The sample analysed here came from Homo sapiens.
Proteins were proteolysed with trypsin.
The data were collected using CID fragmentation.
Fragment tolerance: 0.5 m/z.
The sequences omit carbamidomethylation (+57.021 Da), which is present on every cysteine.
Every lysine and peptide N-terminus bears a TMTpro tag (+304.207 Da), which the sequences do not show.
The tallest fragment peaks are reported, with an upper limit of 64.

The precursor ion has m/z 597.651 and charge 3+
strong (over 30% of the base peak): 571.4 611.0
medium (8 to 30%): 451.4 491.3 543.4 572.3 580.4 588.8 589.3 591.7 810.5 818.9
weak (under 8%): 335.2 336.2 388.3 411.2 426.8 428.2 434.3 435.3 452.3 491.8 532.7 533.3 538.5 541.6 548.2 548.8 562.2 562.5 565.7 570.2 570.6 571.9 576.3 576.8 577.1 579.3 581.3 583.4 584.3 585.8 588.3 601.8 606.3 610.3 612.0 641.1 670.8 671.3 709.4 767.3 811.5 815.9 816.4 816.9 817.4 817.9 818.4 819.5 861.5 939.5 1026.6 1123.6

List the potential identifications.
EHPPSETEEK
Estimated probability: 0.99
Other contenders: none

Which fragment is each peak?
426.8 [b5^2] | 451.4 [y1] | 452.3 [y1 13C] | 491.3 [b6^2] | 543.4 [a2] | 571.4 [b2] | 580.4 [y2] | 581.3 [y2 13C] | 591.7 [p-H2O^3] | 606.3 [b8^2] | 611.0 [y8^2] | 709.4 [y3] | 810.5 [y4] | 811.5 [y4 13C] | 939.5 [y5] | 1026.6 [y6] | 1123.6 [y7]

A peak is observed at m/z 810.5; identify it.
m/z 810.5 is labelled y4, which refers to the last 4 residues (TEEK), charge 1+.

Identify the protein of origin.
Malonyl-CoA decarboxylase, mitochondrial (MLYCD, O95822), residues 271 to 280.